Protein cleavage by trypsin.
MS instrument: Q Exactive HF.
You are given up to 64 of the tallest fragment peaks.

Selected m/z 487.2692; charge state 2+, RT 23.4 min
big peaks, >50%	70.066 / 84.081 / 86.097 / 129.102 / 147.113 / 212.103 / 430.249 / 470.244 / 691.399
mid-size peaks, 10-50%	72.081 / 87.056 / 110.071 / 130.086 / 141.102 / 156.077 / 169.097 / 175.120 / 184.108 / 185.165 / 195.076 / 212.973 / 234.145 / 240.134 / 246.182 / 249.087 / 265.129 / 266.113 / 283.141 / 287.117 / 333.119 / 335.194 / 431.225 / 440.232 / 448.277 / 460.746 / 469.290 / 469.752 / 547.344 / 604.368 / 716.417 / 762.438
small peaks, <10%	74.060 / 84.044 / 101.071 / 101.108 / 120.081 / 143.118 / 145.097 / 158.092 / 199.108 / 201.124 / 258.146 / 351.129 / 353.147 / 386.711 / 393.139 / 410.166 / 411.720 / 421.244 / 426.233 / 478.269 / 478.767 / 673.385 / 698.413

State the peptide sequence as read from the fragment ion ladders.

A neutral mass of 972.524 Da follows from the precursor at m/z 487.2692 with charge 2+.

Series: y; read from: C-terminus; start: water plus a proton (19.018):
y1 147.113: +128.095 = K
y2 234.145: +87.032 = S
y3 335.194: +101.049 = T
y4 448.277: +113.083 = L/I
y5 547.344: +99.067 = V
y6 604.368: +57.024 = G
y7 691.399: +87.031 = S
y8 762.438: +71.039 = A
From the end of the y ladder to the whole peptide (MH+): 211.09 = perhaps N + P (order unknown)

b ions in order from the N-terminus, measured from a proton (1.007):
b2 212.103: +211.096 = perhaps N + P (order unknown)
b3 283.141: +71.038 = A

Partial sequence: (211.096 Da)ASGVLTSK. Mass does not tell L from I, so L stands for either.

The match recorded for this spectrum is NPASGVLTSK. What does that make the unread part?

NP accounts for the 211.096 gap (calc. 211.096).
Peptide mass: 972.524 Da (calculated).

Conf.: 0.99
Peak assignments: 147.113 y_1 +K | 234.145 y_2 +S | 335.194 y_3 +T | 448.277 y_4 +L | 547.344 y_5 +V | 604.368 y_6 +G | 691.399 y_7 +S | 762.438 y_8 +A | 430.249 y_9++ +P | 212.103 b_2 +NP | 283.141 b_3 +A | 129.102 y_1-H2O | 130.086 y_1-NH3 | 673.385 y_7-H2O | 421.244 y_9-H2O++ | 195.076 b_2-NH3 | 265.129 b_3-H2O | 266.113 b_3-NH3 | 353.147 b_4-NH3 | 410.166 b_5-NH3 | 87.056 a_1 | 184.108 a_2 | 478.269 precursor-H2O++ | 141.102 internal PA-CO | 169.097 internal PA | 70.066 imm(P) | 72.081 imm(V) | 74.060 imm(T) | 84.081 imm(K-NH3) | 86.097 imm(L/I) | 101.108 imm(K) | 478.767 precursor-H2O++ M+1